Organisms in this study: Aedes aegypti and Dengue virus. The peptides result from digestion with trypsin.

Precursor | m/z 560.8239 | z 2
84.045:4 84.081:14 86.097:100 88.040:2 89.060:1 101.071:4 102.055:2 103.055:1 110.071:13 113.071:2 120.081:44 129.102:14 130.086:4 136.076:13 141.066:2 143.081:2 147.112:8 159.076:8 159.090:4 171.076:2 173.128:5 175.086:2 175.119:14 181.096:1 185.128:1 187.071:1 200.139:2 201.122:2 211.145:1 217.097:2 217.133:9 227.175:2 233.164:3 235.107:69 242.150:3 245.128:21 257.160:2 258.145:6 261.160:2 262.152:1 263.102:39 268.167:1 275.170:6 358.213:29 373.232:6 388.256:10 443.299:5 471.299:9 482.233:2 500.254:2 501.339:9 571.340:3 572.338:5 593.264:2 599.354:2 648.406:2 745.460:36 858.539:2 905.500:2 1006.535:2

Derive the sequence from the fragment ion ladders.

Precursor m/z 560.8239 at 2+ works out to 1119.633 Da neutral mass.

y ladder, starting at 19.018 for water plus a proton, read from the C-terminus:
y1 147.112: +128.094 = K
y2 275.170: +128.058 = Q
y3 388.256: +113.086 = L/I
y4 501.339: +113.083 = L/I
y5 648.406: +147.067 = F
y6 745.460: +97.054 = P
y7 858.539: +113.079 = L/I
MH+ exceeds the last y ion by 262.10, corresponding to a gap that fits D + F (order open)

From these steps alone: <gap 262.10>LPFLLQK. Read L as L or I.

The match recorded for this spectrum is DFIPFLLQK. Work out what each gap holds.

The gap of 262.10 is DF, calculated 262.095.
Calculated mass 1119.633 Da; observed 1119.633 Da.

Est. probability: 0.99
Fragment annotation: 84.045: Q-NH3 immonium, 84.081: K-NH3 immonium, 86.097: L/I immonium, 88.040: a1, 101.071: Q immonium, 120.081: F immonium, 129.102: y1-H2O, 130.086: y1-NH3, 147.112: y1, 211.145: int IP, 217.133: int PF-CO, 227.175: int LL, 233.164: int FI-CO, 235.107: a2, 242.150: int LQ, 245.128: int PF, 257.160: y2-H2O, 258.145: y2-NH3, 261.160: int FI, 263.102: b2, 275.170: y2, 358.213: int FIP, 373.232: y6++, 388.256: y3, 471.299: int IPFL, 501.339: y4, 599.354: int PFLLQ, 648.406: y5, 745.460: y6, 858.539: y7